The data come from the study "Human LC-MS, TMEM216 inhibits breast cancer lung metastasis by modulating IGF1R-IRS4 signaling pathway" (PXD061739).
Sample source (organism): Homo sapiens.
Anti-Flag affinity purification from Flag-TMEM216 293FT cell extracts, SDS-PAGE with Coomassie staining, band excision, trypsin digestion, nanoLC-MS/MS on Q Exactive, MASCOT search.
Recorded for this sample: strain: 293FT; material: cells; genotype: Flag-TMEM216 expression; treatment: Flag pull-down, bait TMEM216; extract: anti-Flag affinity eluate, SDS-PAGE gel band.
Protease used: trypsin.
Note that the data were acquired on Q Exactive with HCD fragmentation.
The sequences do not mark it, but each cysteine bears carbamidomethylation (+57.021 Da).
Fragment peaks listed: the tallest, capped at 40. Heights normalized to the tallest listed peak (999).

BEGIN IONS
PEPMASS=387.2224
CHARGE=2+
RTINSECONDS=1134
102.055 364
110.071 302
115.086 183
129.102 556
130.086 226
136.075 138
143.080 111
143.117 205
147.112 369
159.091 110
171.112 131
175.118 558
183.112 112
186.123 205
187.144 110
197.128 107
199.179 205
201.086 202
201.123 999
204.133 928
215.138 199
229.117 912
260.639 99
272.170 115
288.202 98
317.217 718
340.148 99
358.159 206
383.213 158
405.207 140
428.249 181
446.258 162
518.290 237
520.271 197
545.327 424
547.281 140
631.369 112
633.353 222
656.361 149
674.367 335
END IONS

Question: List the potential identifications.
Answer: VEVEIGK - near certain, 99%

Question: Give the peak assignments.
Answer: 147.112 y1 | 204.133 y2 | 317.217 y3 | 446.258 y4 | 545.327 y5 | 674.367 y6 | 229.117 b2 | 129.102 y1-H2O | 130.086 y1-NH3 | 186.123 y2-H2O | 428.249 y4-H2O | 656.361 y6-H2O | 201.123 a2 | 143.117 internal-IG-CO | 171.112 internal-IG | 340.148 internal-EVE-H2O | 358.159 internal-EVE | 102.055 imm(E)

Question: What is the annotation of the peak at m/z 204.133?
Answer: mz=204.133; ion=y2; description=the last 2 residues (GK), charge 1+

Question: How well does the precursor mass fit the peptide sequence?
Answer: The m/z calculates to 387.2238, so the error is -3.6 ppm.

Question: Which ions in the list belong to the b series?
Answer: b2.

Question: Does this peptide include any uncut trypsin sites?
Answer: No, none.